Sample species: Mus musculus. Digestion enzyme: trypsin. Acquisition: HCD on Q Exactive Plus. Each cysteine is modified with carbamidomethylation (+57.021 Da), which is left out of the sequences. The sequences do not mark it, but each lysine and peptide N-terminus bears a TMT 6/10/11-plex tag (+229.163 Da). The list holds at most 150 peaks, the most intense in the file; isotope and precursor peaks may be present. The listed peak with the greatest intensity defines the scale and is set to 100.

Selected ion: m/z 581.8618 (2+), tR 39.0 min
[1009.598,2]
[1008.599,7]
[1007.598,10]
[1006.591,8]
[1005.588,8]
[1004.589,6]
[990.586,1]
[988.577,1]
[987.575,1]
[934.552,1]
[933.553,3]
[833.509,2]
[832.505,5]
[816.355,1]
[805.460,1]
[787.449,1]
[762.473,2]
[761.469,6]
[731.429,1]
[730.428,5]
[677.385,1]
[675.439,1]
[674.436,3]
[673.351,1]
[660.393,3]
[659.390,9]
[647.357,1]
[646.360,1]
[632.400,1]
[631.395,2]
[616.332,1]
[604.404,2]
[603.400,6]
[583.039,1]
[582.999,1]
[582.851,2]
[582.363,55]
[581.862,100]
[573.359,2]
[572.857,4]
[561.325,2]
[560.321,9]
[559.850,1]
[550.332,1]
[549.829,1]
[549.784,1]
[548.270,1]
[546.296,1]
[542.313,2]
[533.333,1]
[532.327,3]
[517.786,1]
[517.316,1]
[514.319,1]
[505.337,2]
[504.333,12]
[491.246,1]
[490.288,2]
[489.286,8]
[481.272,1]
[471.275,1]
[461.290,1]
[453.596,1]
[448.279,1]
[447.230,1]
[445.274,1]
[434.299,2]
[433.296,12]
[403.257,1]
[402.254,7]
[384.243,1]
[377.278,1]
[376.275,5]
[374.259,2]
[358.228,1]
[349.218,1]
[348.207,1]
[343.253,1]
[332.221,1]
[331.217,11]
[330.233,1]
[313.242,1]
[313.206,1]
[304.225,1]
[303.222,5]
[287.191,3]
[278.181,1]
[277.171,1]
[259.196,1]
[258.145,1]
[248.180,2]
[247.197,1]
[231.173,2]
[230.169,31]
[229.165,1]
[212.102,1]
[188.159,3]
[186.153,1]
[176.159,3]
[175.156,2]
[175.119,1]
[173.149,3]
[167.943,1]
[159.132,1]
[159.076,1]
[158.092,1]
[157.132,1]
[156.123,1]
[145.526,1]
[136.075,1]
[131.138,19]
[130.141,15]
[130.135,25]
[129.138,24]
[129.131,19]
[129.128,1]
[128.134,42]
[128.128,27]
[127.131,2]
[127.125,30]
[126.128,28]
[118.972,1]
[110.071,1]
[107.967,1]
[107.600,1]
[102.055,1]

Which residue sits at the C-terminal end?
The residue is lysine (K).

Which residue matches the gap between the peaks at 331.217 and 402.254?
The gap is 71.037, which matches alanine (A), residue mass 71.037.

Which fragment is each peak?
376.28 -> y1 | 433.30 -> y2 | 504.33 -> y3 | 603.40 -> y4 | 674.44 -> y5 | 761.47 -> y6 | 832.51 -> y7 | 331.22 -> b1 | 402.25 -> b2 | 489.29 -> b3 | 560.32 -> b4 | 659.39 -> b5 | 730.43 -> b6 | 787.45 -> b7 | 384.24 -> b2-H2O | 471.28 -> b3-H2O | 542.31 -> b4-H2O | 303.22 -> a1 | 374.26 -> a2 | 461.29 -> a3 | 532.33 -> a4 | 631.40 -> a5 | 572.86 -> p-H2O++ | 581.86 -> p++ | 159.08 -> AS internal | 258.15 -> SAV internal | 230.17 -> cleaved tag | 126.13 -> reporter | 127.13 -> reporter | 127.13 -> reporter | 128.13 -> reporter | 128.13 -> reporter | 129.13 -> reporter | 129.13 -> reporter | 129.14 -> reporter | 130.14 -> reporter | 130.14 -> reporter | 131.14 -> reporter | 231.17 -> cleaved tag iso1 | 304.23 -> a1 iso1 | 332.22 -> b1 iso1 | 377.28 -> y1 iso1 | 403.26 -> b2 iso1 | 434.30 -> y2 iso1 | 490.29 -> b3 iso1 | 505.34 -> y3 iso1 | 533.33 -> a4 iso1 | 561.33 -> b4 iso1 | 573.36 -> p-H2O++ iso1 | 582.36 -> p++ iso1 | 604.40 -> y4 iso1 | 632.40 -> a5 iso1 | 660.39 -> b5 iso1 | 675.44 -> y5 iso1 | 731.43 -> b6 iso1 | 762.47 -> y6 iso1 | 833.51 -> y7 iso1

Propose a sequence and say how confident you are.
TASAVAGK [confident]

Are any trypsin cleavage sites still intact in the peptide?
Zero missed sites.